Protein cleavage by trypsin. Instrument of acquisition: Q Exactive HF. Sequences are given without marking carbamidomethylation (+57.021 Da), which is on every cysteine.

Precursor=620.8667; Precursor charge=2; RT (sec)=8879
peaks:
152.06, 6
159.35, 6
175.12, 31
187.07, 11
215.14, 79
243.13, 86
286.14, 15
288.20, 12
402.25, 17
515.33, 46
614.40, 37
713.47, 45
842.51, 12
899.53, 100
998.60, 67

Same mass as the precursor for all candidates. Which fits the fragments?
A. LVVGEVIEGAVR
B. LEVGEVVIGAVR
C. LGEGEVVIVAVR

Pick B, LEVGEVVIGAVR. Count the b and y ions that match: 2 for A, 9 for B and 1 for C.

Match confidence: confident, 99%
Fragment matches:
  175.12 y1
  402.25 y4
  515.33 y5
  614.40 y6
  713.47 y7
  842.51 y8
  899.53 y9
  998.60 y10
  243.13 b2
  215.14 a2
  187.07 internal GE
  286.14 internal EVG